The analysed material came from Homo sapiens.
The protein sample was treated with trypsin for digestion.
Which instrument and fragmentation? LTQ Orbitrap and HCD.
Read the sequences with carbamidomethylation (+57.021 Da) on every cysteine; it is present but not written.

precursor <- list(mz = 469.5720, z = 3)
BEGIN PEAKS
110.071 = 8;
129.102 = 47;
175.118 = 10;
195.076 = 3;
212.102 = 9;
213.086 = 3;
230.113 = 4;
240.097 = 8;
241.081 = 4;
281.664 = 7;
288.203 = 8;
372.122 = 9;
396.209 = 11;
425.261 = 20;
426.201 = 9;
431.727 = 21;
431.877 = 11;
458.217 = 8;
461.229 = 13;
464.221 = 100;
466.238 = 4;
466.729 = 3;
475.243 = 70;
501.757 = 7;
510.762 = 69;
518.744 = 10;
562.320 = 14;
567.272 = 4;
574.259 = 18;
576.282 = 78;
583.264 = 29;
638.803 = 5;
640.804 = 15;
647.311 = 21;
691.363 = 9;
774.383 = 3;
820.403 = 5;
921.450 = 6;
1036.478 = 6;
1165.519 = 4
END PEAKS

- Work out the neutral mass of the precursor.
  With 1.00728 as the proton mass, (m/z − 1.00728) × 3 = 1405.694 Da.

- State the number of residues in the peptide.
  11 residues long.

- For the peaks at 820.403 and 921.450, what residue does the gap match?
  The distance between the peaks is 101.047, which fits the residue mass of threonine (T), 101.048.

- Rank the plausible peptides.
  1. IKEDTEEHHLR	0.99

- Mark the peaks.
  110.071 [imm H], 175.118 [y1], 281.664 [y4^2+], 288.203 [y2], 425.261 [y3], 431.877 [y10^3+], 461.229 [y7^2+], 518.744 [y8^2+], 562.320 [y4], 574.259 [y9-H2O^2+], 583.264 [y9^2+], 638.803 [y10-NH3^2+], 647.311 [y10^2+], 691.363 [y5], 820.403 [y6], 921.450 [y7], 1036.478 [y8], 1165.519 [y9]